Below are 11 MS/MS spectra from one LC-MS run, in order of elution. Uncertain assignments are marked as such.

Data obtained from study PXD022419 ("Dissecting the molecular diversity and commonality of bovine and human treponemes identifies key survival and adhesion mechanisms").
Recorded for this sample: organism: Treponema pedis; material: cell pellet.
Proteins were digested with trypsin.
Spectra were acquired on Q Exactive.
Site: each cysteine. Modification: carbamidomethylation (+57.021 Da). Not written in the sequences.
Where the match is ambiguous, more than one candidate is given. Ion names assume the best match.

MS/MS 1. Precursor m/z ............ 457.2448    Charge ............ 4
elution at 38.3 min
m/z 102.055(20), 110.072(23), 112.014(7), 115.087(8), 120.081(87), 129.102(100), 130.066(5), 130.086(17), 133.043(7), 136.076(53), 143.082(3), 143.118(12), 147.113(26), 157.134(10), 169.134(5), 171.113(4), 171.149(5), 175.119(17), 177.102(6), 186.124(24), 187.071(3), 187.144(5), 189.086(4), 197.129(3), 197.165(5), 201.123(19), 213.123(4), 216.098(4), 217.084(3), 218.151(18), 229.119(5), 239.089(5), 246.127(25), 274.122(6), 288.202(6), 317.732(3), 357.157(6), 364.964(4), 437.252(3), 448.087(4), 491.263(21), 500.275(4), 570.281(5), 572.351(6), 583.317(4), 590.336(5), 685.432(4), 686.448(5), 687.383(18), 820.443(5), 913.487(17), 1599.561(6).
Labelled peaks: 129.102 is y1-18, 120.081 is Imm-F, 136.076 is Imm-Y, 147.113 is y1, 246.127 is internal CI-28, 186.124 is internal GK, 491.263 is y4, 102.055 is Imm-E, 201.123 is y2-17, 687.383 is y6, 218.151 is y2, 130.086 is y1-17, 133.043 is Imm-C(cam), 274.122 is internal CI, 357.157 is internal PVC, 570.281 is b10(2+), 590.336 is y5, 169.134 is internal PV-28, 583.317 is y10-17(2+), 189.086 is internal ES-28, 500.275 is b4, 197.129 is internal PV, 217.084 is internal ES
Sequence: KIEESGFGKYPVCIAK - probable, 90%
Mass error: +3.1 ppm

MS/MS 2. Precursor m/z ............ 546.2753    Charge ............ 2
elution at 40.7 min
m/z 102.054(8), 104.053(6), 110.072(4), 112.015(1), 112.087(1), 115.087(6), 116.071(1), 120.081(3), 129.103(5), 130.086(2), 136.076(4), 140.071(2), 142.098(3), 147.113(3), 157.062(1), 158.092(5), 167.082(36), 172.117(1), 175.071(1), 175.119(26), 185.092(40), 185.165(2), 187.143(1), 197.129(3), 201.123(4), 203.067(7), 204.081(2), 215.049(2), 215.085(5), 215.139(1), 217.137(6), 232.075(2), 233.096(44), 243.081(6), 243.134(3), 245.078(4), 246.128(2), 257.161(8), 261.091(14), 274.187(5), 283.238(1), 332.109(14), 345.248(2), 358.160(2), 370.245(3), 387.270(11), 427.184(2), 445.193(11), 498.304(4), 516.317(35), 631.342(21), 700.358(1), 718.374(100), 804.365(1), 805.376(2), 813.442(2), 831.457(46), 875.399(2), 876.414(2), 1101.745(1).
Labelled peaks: 718.374 is y6, 831.457 is y7, 233.096 is a2, 516.317 is y4, 175.119 is y1, 631.342 is y5, 261.091 is b2, 332.109 is internal SDE, 387.270 is y3, 445.193 is internal ISDE, 102.054 is a1, 257.161 is y2-17, 203.067 is internal SD, 243.081 is b2-18, 104.053 is Imm-M, 274.187 is y2, 158.092 is y1-17, 498.304 is y4-18, 245.078 is internal DE, 201.123 is internal IS, 370.245 is y3-17, 243.134 is internal EL, 813.442 is y7-18, 358.160 is internal DEL, 700.358 is y6-18, 215.139 is internal EL-28, 112.087 is Imm-R-17, 175.071 is internal SD-28
Sequence: EMISDELVR - secure, 99%
Mass error: +2.9 ppm

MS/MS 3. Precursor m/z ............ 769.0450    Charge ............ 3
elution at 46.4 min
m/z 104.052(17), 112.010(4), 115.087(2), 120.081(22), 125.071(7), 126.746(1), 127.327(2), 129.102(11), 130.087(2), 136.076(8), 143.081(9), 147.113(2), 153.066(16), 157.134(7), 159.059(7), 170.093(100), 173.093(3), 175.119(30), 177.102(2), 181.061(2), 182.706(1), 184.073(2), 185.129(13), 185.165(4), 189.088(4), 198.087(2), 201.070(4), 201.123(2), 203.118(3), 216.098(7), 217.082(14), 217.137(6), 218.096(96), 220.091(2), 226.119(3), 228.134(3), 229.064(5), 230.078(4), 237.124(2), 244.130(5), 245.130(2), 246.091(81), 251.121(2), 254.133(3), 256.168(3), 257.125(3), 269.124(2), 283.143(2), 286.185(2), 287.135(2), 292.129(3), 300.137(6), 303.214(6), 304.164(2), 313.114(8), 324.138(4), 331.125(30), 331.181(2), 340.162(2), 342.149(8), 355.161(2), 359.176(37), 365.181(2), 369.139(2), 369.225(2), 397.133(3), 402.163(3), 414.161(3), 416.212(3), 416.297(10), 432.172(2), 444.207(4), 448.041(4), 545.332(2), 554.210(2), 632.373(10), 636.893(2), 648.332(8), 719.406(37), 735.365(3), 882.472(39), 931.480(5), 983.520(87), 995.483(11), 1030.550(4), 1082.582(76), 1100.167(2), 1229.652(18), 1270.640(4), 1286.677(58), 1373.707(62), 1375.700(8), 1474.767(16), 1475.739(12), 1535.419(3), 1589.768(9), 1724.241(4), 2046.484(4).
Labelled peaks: 218.096 is a2, 983.520 is y8, 246.091 is b2, 1082.582 is y9, 1373.707 is y12, 1286.677 is y11, 882.472 is y7, 719.406 is y6, 359.176 is b3, 175.119 is y1, 120.081 is Imm-F, 1229.652 is y10, 104.052 is Imm-M, 1474.767 is y13, 185.129 is internal IA, 632.373 is y5, 416.297 is y3, 1589.768 is y14, 143.081 is internal AA, 342.149 is b3-17, 136.076 is Imm-Y, 157.134 is internal IA-28, 216.098 is internal TN, 303.214 is y2, 217.137 is internal MI-28, 229.064 is b2-17, 244.130 is internal AAT, 230.078 is internal ND, 189.088 is internal TS, 402.163 is internal ATND, 173.093 is internal AT, 292.129 is internal SGF, 226.119 is internal AAT-18, 256.168 is internal IAA, 198.087 is internal TN-18, 245.130 is internal MI, 269.124 is internal ATN-18, 287.135 is internal ATN, 115.087 is internal AA-28, 286.185 is y2-17, 432.172 is internal TNDT, 304.164 is internal GFV, 201.123 is internal VT, 331.181 is a3
Sequence: NMIAATNDTSGFVTYSSELKR - secure, 99%
Mass error: +3.3 ppm
Another precursor seems to contribute: SENLVLM(ox)SPEQFK/2 at m/z 769.38, with 147.113 is y1, 217.082 is b2, 331.125 is b3, 444.207 is b4, 648.332 is y5, 735.365 is y6, 995.483 is y8

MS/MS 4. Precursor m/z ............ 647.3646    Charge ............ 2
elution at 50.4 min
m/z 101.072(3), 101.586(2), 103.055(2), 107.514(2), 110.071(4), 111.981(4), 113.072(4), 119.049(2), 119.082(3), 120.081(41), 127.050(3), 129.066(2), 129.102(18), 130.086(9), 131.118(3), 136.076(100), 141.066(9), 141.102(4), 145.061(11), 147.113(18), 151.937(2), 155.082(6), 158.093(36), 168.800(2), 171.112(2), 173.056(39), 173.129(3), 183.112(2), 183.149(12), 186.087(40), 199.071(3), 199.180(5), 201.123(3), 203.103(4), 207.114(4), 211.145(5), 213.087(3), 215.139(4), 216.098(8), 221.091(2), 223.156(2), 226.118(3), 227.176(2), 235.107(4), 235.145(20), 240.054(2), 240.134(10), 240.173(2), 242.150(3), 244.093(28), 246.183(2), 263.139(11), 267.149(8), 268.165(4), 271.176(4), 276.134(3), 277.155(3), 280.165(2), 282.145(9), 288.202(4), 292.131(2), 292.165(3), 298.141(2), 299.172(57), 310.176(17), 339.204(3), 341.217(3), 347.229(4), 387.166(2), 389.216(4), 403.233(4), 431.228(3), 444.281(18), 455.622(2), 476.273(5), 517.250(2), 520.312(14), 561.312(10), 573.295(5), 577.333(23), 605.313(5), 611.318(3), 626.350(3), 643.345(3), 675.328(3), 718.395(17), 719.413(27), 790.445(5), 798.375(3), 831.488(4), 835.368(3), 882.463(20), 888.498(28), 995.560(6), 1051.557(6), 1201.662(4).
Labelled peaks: 136.076 is Imm-Y, 299.172 is b3, 186.087 is b2, 158.093 is a2, 719.413 is y7, 577.333 is y5, 882.463 is y8, 129.102 is y1-18, 147.113 is y1, 310.176 is y2, 520.312 is y4, 183.149 is internal PL-28, 282.145 is b3-17, 130.086 is y1-17, 155.082 is internal GP, 995.560 is y9, 199.180 is internal LL-28, 211.145 is internal PL, 271.176 is a3, 235.107 is internal YA, 268.165 is internal GPL, 207.114 is internal YA-28, 226.118 is internal AGP, 101.072 is internal AG-28, 339.204 is internal AGPL, 431.228 is internal GPLY, 292.165 is y2-18, 277.155 is internal LY, 227.176 is internal LL, 129.066 is internal AG
Sequence: NALLYAAGPLYK - secure, 99%
Mass error: +1.4 ppm
Another precursor seems to contribute: DGAYGIIEETVK/2 at m/z 647.83, with 173.056 is b2, 244.093 is b3, 246.183 is y2, 347.229 is y3, 476.273 is y4, 605.313 is y5, 718.395 is y6, 831.488 is y7

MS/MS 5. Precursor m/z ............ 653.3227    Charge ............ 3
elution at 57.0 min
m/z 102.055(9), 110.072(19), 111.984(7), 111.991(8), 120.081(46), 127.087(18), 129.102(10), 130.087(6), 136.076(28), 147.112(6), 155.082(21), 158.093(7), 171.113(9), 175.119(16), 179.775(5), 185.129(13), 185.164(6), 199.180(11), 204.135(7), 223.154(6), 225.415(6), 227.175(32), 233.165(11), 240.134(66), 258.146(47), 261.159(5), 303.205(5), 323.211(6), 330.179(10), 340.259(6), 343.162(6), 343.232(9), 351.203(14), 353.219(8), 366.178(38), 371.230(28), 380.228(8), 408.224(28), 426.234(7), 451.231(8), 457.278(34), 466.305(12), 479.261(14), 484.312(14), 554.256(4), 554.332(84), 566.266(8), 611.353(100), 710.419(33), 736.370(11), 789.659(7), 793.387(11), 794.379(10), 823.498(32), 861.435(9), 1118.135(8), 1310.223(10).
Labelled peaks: 240.134 is b4(2+), 120.081 is Imm-F, 366.178 is b3, 110.072 is Imm-H, 175.119 is y1, 479.261 is b4, 736.370 is y6, 793.387 is y7, 102.055 is a1, 451.231 is y3, 566.266 is y4, 158.093 is y1-17, 343.162 is internal DLGG
Sequence: EVHILSEEDLGGLDFER - probable, 90%
Mass error: +1.7 ppm
Another precursor seems to contribute: GSILLLVGPPGVGK/2 at m/z 653.91, with 147.112 is y1, 204.135 is y2, 258.146 is b3, 303.205 is y3, 371.230 is b4, 457.278 is y5, 484.312 is b5, 554.332 is y6, 611.353 is y7, 710.419 is y8

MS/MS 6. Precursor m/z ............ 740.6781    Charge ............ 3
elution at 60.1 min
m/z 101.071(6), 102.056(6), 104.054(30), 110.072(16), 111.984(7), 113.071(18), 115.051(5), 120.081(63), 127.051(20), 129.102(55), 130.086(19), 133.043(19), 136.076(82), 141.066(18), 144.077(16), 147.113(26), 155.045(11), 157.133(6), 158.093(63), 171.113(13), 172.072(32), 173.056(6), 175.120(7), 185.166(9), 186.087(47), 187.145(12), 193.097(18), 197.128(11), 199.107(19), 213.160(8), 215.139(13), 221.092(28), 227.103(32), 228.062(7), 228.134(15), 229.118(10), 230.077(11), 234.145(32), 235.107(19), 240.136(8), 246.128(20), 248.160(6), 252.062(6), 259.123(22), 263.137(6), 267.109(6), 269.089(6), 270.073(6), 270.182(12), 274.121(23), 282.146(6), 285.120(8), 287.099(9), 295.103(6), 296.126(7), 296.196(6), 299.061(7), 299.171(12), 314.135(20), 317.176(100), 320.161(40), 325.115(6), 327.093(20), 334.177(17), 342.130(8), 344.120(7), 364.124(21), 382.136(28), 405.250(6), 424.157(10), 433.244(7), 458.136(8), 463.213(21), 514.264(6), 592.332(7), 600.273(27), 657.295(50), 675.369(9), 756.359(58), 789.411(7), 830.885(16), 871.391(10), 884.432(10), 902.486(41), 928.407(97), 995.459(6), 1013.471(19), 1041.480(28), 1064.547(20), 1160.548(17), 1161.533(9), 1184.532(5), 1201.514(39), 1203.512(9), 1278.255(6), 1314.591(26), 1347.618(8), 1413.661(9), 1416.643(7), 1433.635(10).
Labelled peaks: 136.076 is Imm-Y, 158.093 is a2, 120.081 is Imm-F, 129.102 is y1-18, 186.087 is b2, 147.113 is y1, 314.135 is internal PES, 1013.471 is y8, 130.086 is y1-17, 1160.548 is y9, 299.171 is b3, 884.432 is y7, 1416.643 is y11-17, 296.126 is internal PES-18, 592.332 is y5, 248.160 is y2, 102.056 is Imm-E, 995.459 is y8-18, 282.146 is b3-17
Sequence: NAIDFPESWFEYETDKTK - secure, 99%
Mass error: +3.0 ppm

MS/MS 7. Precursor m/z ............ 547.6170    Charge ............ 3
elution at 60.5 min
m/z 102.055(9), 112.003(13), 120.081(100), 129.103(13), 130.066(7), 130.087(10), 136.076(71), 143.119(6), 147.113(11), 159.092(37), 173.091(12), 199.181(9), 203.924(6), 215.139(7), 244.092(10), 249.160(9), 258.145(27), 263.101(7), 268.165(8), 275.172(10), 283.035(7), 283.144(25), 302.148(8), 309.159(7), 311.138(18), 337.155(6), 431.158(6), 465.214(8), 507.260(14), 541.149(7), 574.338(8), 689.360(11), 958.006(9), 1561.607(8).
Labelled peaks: 120.081 is Imm-F, 136.076 is Imm-Y, 159.092 is Imm-W, 258.145 is y2-17, 283.144 is a2, 311.138 is b2, 507.260 is b4-18, 129.103 is y1-18, 173.091 is internal TA, 147.113 is y1, 689.360 is y5, 244.092 is internal NE, 275.172 is y2, 130.087 is y1-17, 102.055 is Imm-E, 574.338 is y4, 215.139 is internal IT, 431.158 is internal EDW
Sequence: FYITAINEDWIQK - probable, 90%
Mass error: +2.8 ppm

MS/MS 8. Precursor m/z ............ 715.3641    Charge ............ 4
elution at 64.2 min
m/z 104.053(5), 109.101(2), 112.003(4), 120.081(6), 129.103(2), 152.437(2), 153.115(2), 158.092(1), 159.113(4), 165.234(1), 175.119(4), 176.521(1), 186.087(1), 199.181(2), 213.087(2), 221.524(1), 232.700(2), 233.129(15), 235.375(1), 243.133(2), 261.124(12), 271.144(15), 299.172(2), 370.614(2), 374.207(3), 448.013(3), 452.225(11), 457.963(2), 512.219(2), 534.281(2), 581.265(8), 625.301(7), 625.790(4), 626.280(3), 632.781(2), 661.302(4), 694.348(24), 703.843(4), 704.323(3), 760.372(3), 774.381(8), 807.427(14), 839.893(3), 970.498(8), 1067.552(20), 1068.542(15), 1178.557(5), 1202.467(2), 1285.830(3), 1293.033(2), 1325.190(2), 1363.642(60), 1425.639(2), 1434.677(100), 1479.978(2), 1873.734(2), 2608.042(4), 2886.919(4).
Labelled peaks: 1434.677 is b14, 1363.642 is b13, 694.348 is y5, 1067.552 is y8, 233.129 is internal PY-28, 807.427 is y6, 261.124 is internal PY, 452.225 is y3, 774.381 is b15(2+), 970.498 is y7, 581.265 is y4, 625.301 is b12(2+), 120.081 is Imm-F, 104.053 is Imm-M, 1178.557 is b11, 175.119 is y1, 374.207 is internal LPY, 839.893 is b16(2+), 534.281 is y8(2+), 243.133 is internal IE, 299.172 is internal NAI, 186.087 is internal AN, 158.092 is y1-17
Sequence: IGGEFHLTHGEANAIMLPYIIEYNR - secure, 99%
Mass error: +1.8 ppm

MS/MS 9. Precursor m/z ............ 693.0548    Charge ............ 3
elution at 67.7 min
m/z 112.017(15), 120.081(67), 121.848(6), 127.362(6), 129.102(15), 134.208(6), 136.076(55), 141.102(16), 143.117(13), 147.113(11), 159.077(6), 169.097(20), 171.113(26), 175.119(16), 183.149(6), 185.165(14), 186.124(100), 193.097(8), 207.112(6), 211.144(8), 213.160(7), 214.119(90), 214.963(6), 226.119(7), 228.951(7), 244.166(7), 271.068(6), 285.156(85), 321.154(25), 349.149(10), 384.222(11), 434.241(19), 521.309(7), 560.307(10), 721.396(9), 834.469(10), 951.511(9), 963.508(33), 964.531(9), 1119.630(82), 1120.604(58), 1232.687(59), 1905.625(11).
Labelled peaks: 186.124 is a2, 214.119 is b2, 285.156 is b3, 1119.630 is y10, 120.081 is Imm-F, 1232.687 is y11, 136.076 is Imm-Y, 963.508 is y8, 171.113 is internal VA, 175.119 is y1, 185.165 is internal VI-28, 143.117 is internal VA-28, 384.222 is b4, 349.149 is internal GAGY, 834.469 is y7, 560.307 is y10(2+), 721.396 is y6, 213.160 is internal VI
Sequence: NVAVIGAGYIGVELAEAFKR - probable, 90%
Mass error: +2.8 ppm

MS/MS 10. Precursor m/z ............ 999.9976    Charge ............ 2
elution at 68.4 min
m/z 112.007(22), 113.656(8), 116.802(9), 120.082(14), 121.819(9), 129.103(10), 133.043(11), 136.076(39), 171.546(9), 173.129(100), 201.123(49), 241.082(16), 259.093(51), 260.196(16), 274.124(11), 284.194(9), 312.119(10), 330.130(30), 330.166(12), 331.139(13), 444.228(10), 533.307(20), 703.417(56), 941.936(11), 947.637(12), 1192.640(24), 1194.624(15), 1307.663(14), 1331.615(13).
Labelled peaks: 173.129 is a2, 703.417 is y6, 259.093 is internal EE, 201.123 is b2, 136.076 is Imm-Y, 330.130 is internal EEA, 1192.640 is y11, 533.307 is y4, 260.196 is y2, 241.082 is internal EE-18, 120.082 is Imm-F, 330.166 is b3, 133.043 is Imm-C(cam), 274.124 is internal LC, 312.119 is internal EEA-18, 444.228 is internal IGLC, 129.103 is y1-18, 284.194 is internal IGL
Sequence: SLEEAYNGDGFIGLCLLK - probable, 90%
Mass error: +1.9 ppm

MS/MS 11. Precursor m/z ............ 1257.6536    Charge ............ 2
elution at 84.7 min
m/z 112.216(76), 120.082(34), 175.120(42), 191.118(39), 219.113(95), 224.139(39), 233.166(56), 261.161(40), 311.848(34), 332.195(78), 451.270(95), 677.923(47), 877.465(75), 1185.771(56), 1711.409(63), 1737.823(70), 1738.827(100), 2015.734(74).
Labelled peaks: 451.270 is y3, 219.113 is b2, 332.195 is b3, 877.465 is y7, 233.166 is internal FL-28, 175.120 is y1, 261.161 is internal FL, 191.118 is a2, 120.082 is Imm-F
Sequence: AFLFLANGFEEVEAVTPIDYLR - uncertain, 60%